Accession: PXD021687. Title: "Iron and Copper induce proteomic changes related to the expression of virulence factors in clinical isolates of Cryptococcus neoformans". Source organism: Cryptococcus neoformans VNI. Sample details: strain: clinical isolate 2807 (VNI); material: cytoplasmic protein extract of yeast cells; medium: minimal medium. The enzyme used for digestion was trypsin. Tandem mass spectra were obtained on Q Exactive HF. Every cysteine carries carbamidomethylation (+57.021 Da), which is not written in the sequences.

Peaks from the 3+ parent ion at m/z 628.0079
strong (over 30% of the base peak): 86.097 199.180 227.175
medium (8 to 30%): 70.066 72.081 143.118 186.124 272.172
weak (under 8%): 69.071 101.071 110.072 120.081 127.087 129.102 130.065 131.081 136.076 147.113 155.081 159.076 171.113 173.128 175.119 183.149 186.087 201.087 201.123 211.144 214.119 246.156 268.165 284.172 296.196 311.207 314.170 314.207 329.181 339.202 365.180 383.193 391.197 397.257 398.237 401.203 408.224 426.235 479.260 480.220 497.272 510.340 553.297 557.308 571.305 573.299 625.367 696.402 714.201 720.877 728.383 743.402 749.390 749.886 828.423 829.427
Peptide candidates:
1. IISAGPLAGQDYADILHK [99%]
Modifications: none
Calculated monoisotopic mass: 1880.9996 Da
Error: +1.2 ppm
Intensity explained: 68%
Bonds covered: 10 of 17
Taxon: Cryptococcus neoformans
Specificity: one end was not made by the enzyme
Order not fixed by the main ion series: P6-Y12
Labelled peaks: imm P = 70.066, imm L/I = 86.097, imm Q = 101.071, imm H = 110.072, int GP-CO = 127.087, y1-H2O = 129.102, int SA-CO = 131.081, imm Y = 136.076, y1 = 147.113, int GP = 155.081, int SA = 159.076, int IS-CO = 173.128, int PL-CO = 183.149, int GQ = 186.087, a2 = 199.180, int IS = 201.123, int PL = 211.144, b2 = 227.175, int GPL = 268.165, y2 = 284.172, b3-H2O = 296.196, b3 = 314.207, int ISAG = 329.181, int AGPL = 339.202, y3 = 397.257, int DILH = 479.260, y4 = 510.340, y5 = 625.367, y6 = 696.402, y13(2+) = 720.877, y14(2+) = 749.390, y14(2+)+i = 749.886, y16(2+) = 828.423